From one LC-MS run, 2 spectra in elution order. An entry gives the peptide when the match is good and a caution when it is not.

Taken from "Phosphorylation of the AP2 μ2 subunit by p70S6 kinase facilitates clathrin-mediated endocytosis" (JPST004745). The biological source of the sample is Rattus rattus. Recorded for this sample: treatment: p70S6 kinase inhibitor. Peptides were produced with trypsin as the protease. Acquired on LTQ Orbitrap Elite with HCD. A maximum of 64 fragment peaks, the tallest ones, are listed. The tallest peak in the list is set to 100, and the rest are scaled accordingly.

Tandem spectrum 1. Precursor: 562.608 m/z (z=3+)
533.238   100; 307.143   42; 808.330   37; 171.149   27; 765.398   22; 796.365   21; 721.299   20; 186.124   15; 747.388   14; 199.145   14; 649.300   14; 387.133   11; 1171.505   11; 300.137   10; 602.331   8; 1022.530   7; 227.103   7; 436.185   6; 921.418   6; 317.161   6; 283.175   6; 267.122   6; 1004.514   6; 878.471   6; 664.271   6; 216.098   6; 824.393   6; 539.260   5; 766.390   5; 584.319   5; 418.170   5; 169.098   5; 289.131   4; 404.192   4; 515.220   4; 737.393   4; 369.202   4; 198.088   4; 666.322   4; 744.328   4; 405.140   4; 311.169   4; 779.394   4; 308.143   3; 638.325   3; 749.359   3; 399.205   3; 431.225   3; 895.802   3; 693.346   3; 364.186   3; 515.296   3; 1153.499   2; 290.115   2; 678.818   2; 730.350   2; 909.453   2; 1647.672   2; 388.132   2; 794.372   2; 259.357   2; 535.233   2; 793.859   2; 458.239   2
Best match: VVMK[Carbamidomethyl]SYLSGMPEC[Carbamidomethyl]K
Confidence: 75%
Annotated peaks:
307.143	y2+
436.185	y3+
533.238	y4+
267.122	y4++
664.271	y5+
721.299	y6+
808.330	y7+
921.418	y8+
1171.505	y10+
678.818	y11++
744.328	y12++
793.859	y13++
199.145	b2+
515.296	b4+
602.331	b5+
765.398	b6+
878.471	b7+
1022.530	b9+
289.131	y2-H2O+
290.115	y2-NH3+
418.170	y3-H2O+
515.220	y4-H2O+
1153.499	y10-H2O+
584.319	b5-H2O+
747.388	b6-H2O+
431.225	b7-NH3++
1004.514	b9-H2O+
171.149	a2+
227.103	PE internal
317.161	MK[Carbamidomethyl] internal
364.186	SYL internal
387.133	PEC[Carbamidomethyl] internal
404.192	MK[Carbamidomethyl]S internal

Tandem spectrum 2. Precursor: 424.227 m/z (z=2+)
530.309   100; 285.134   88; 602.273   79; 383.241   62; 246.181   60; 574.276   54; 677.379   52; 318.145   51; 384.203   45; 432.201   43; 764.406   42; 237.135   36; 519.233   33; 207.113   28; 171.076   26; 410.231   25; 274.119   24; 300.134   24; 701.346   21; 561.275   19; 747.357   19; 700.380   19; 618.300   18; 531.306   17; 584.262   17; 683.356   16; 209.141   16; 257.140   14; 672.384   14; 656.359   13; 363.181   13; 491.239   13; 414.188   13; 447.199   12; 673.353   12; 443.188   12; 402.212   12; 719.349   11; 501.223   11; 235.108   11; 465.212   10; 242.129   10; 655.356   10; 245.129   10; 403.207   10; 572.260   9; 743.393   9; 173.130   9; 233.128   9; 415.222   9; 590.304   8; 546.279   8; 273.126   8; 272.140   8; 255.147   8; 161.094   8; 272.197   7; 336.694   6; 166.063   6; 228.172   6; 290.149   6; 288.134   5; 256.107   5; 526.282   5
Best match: T[Dehydrated]SFFHVK
Confidence: 90%
Annotated peaks:
246.181	y2+
383.241	y3+
530.309	y4+
677.379	y5+
764.406	y6+
171.076	b2+
318.145	b3+
465.212	b4+
602.273	b5+
701.346	b6+
228.172	y2-H2O+
257.140	y4-NH3++
300.134	b3-H2O+
447.199	b4-H2O+
584.262	b5-H2O+
290.149	a3+
574.276	a5+
415.222	precursor-H2O++
207.113	SF-CO internal
209.141	HV-CO internal
235.108	SF internal
237.135	HV internal
285.134	FH internal
384.203	FHV internal
432.201	FFH internal
519.233	SFFH internal